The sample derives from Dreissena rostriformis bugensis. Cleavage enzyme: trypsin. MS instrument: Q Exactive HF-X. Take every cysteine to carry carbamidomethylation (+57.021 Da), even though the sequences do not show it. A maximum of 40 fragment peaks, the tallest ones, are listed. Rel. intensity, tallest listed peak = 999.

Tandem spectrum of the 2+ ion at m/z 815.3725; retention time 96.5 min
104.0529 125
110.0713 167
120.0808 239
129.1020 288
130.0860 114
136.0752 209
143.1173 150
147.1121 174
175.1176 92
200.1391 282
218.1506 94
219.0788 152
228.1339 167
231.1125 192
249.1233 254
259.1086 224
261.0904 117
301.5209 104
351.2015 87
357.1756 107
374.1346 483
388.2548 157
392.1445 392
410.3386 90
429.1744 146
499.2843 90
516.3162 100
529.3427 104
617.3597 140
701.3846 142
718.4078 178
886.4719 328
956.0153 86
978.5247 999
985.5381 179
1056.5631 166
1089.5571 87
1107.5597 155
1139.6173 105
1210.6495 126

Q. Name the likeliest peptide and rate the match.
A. EFDMEPYTTQGLAK
Estimated probability: 99%

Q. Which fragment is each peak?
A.
mz,ion
104.0529,immonium M
120.0808,immonium F
129.1020,y1-18
130.0860,y1-17
136.0752,immonium Y
147.1121,y1
200.1391,y2-18
218.1506,y2
249.1233,a2
259.1086,b2-18
261.0904,internal ME
374.1346,b3-18
388.2548,y4
392.1445,b3
499.2843,y5-17
516.3162,y5
617.3597,y6
701.3846,y7-17
718.4078,y7
978.5247,y9
1089.5571,y10-18
1107.5597,y10

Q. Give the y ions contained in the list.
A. y1, y2, y4, y5, y6, y7, y9 and y10.

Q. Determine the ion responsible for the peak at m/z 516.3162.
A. m/z 516.3162 represents y5, namely the last 5 residues (QGLAK), charge 1+.

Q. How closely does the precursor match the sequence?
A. Calculated m/z: 815.3769; error: -5.4 ppm.

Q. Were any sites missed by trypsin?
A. No missed cleavages.